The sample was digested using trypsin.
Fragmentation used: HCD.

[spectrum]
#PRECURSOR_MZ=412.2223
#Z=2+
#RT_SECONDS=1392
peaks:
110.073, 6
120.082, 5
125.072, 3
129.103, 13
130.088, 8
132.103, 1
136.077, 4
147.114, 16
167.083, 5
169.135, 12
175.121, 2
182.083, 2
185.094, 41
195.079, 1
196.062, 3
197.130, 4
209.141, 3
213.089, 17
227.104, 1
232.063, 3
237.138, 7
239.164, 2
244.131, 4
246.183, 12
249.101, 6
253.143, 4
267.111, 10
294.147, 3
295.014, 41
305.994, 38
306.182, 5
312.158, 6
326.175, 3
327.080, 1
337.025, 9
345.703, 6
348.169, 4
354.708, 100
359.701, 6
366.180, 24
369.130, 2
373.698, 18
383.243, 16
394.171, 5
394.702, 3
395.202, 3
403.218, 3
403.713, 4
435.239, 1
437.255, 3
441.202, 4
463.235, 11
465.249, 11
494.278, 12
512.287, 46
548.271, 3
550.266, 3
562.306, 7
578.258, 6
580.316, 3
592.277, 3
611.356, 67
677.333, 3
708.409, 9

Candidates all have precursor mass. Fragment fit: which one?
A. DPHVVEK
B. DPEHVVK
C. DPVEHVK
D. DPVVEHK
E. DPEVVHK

Choice C (DPVEHVK).

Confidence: 99%
Identified fragments:
ion	m/z
y(1)	147.11
y(2)	246.18
y(3)	383.24
y(4)	512.29
y(5)	611.36
y(5)^2+	306.18
y(6)	708.41
y(6)^2+	354.71
b(2)	213.09
b(3)	312.16
b(4)	441.20
b(5)	578.26
b(6)	677.33
y(1)-H2O	129.10
y(1)-NH3	130.09
y(4)-H2O	494.28
y(6)-H2O^2+	345.70
b(2)-H2O	195.08
b(3)-H2O	294.15
a(2)	185.09
a(5)	550.27
prec-H2O^2+	403.22
prec-NH3^2+	403.71
internal PV-CO	169.14
internal PV	197.13
internal HV-CO	209.14
internal HV	237.14
internal EH-H2O	249.10
internal EH	267.11
internal PVE	326.18
internal VEH-H2O	348.17
internal VEH	366.18
internal PVEH	463.24
internal VEHV	465.25
internal PVEHV	562.31
Imm-H	110.07